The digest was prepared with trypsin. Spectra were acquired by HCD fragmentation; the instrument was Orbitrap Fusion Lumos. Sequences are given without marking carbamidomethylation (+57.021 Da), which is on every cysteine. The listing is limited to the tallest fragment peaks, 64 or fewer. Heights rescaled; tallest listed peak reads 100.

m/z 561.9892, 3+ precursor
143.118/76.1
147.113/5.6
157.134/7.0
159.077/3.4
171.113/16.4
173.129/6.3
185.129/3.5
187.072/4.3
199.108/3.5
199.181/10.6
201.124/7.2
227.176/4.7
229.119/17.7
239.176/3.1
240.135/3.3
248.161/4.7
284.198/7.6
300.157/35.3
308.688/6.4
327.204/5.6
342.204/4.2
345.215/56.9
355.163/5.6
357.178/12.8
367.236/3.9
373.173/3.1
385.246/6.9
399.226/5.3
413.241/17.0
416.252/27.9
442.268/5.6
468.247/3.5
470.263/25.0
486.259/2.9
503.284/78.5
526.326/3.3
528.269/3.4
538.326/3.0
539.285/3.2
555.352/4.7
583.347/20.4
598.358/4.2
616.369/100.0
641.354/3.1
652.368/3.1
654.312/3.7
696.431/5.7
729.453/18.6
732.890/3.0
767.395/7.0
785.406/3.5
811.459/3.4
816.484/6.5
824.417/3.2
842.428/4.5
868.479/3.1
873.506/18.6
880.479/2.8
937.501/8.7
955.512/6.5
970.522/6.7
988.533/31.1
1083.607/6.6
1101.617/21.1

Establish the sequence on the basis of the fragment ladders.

The precursor, m/z 561.9892 with charge state 3+, has neutral mass 1682.946 Da.

y ladder as read from the C-terminus, with water plus a proton (19.018) as the base:
y1 147.113: +128.095 = K
y2 248.161: +101.048 = T
y3 345.215: +97.054 = P
y4 416.252: +71.037 = A
y5 503.284: +87.032 = S
y6 616.369: +113.085 = L/I
y7 729.453: +113.084 = L/I
y8 816.484: +87.031 = S
y9 873.506: +57.022 = G
y10 988.533: +115.027 = D
y11 1101.617: +113.084 = L/I
End of the y ladder to MH+: 582.34 = an unread stretch

Take a proton (1.007) as the start and read the b series from the N-terminus:
b2 171.113: +170.106 = a gap (could be A + V, or G + L/I, in either order)
b3 284.198: +113.085 = L/I
b4 399.226: +115.028 = D
b5 470.263: +71.037 = A
b6 583.347: +113.084 = L/I
b7 696.431: +113.084 = L/I
b8 811.459: +115.028 = D
b9 868.479: +57.020 = G
b10 955.512: +87.033 = S

What the steps support is [gap 170.106]LDALLDGSLLSAPTK; they leave the rest open. Leu and Ile weigh the same, so both are written L.

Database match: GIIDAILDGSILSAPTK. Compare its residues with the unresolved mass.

170.106 Da is GI, whose residues add up to 170.106.
Whole peptide: calculated 1682.945 Da, measured 1682.946.

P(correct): 0.99
Matched peaks: y1+ (147.113) | y2+ (248.161) | y3+ (345.215) | y4+ (416.252) | y5+ (503.284) | y6+ (616.369) | y6++ (308.688) | y7+ (729.453) | y8+ (816.484) | y9+ (873.506) | y10+ (988.533) | y11+ (1101.617) | b2+ (171.113) | b3+ (284.198) | b4+ (399.226) | b5+ (470.263) | b6+ (583.347) | b7+ (696.431) | b8+ (811.459) | b9+ (868.479) | b10+ (955.512) | y3-H2O+ (327.204) | y5-NH3+ (486.259) | y6-H2O+ (598.358) | y10-H2O+ (970.522) | y11-H2O+ (1083.607) | b10-H2O+ (937.501) | a2+ (143.118) | a5+ (442.268) | a6+ (555.352) | internal-AI-CO (157.134) | internal-SA (159.077) | internal-SI-CO (173.129) | internal-AI (185.129) | internal-DA (187.072) | internal-PT (199.108) | internal-II-CO (199.181) | internal-SI (201.124) | internal-II (227.176) | internal-ID (229.119) | internal-IDA (300.157) | internal-IID (342.204) | internal-SAPT (357.178) | internal-LDGS (373.173) | internal-ILSA (385.246) | internal-IIDA (413.241)